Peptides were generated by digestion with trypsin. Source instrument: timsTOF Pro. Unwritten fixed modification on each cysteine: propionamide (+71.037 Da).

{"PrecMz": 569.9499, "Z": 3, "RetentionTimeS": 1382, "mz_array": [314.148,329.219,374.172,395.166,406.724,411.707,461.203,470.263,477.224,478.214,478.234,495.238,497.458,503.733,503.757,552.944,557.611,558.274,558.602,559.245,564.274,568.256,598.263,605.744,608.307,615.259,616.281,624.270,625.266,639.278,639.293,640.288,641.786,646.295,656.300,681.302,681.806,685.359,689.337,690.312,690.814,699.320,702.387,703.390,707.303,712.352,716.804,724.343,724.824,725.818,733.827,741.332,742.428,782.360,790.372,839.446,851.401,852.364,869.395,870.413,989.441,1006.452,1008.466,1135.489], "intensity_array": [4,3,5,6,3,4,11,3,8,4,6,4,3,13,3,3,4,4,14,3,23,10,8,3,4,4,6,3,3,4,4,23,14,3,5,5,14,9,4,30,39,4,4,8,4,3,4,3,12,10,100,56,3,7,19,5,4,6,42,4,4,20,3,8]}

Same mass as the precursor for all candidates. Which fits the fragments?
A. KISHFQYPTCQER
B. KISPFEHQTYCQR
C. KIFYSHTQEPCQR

Answer: B

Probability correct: 99%
Ions assigned: y3 (477.224) | y4 (640.288) | y5 (741.332) | y6 (869.395) | y7 (1006.452) | y7²⁺ (503.733) | y8 (1135.489) | y8²⁺ (568.256) | y9²⁺ (641.786) | y10²⁺ (690.312) | y11²⁺ (733.827) | y12²⁺ (790.372) | b3 (329.219) | b6 (702.387) | b7 (839.446) | y6-NH3 (852.364) | y8-H2O²⁺ (559.245) | y10-H2O²⁺ (681.302) | y10-NH3²⁺ (681.806) | y11-H2O²⁺ (724.824) | b6-NH3 (685.359) | b7-NH3²⁺ (411.707) | parent-NH3³⁺ (564.274) | internal-PFE (374.172) | internal-EHQ (395.166) | internal-SPFE (461.203) | internal-PFEHQ (639.293) | y10²⁺ isotope (690.814)